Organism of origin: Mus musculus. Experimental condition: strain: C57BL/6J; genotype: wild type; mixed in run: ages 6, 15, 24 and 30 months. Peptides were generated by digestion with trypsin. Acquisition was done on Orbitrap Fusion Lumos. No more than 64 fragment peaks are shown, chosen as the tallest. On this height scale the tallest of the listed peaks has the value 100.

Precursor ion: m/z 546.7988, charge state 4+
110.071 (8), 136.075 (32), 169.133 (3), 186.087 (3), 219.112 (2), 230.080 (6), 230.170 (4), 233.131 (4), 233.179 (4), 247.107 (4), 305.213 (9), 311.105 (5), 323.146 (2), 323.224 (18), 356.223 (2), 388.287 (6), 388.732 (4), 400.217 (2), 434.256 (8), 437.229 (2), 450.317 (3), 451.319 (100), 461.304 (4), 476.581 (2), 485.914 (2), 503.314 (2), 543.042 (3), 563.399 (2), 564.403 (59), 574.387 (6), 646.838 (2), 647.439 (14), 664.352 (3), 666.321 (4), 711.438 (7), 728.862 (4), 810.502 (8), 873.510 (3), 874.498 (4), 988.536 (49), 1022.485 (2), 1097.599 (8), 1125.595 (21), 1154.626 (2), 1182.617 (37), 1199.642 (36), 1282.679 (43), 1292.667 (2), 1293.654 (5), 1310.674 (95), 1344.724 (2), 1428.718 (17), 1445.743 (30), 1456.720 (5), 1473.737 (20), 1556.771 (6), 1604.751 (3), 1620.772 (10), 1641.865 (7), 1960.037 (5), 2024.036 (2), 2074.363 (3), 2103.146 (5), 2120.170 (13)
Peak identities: y1 (451.32), y2 (564.40), y3 (711.44), y3(2+) (356.22), y4 (874.50), b4(2+) (388.73), b5 (873.51), b6 (988.54), b7 (1125.60), b8 (1182.62), b9 (1310.67), b10 (1473.74), b11 (1620.77), y3-64 (647.44), y4-64 (810.50), y9-64 (1344.72), b9-18 (1292.67), b9-17 (1293.65), b9-18(2+) (646.84), b10-17 (1456.72), b10-17(2+) (728.86), b11-64 (1556.77), a7 (1097.60), a8 (1154.63), a9 (1282.68), a10 (1445.74), internal-GQ (186.09), internal-YM[Oxidation] (311.11), internal-HGQ (323.15), imm(H) (110.07), imm(Y) (136.08), cleaved tag (305.21)
Leading candidate: [TMTpro]-DSLRPDHGQYM[Oxidation]IK[TMTpro] 99%
Modifications: a TMTpro tag on the N-terminus, oxidation on M11 and a TMTpro tag on K13; Elemental formula: C83[13C]14H156N22[15N]4O28S; Theoretical neutral mass: 2183.1654 Da; Explained intensity: 76%; Backbone bonds with an ion: 9 of 12; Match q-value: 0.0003; Measured neutral mass: 2183.166 Da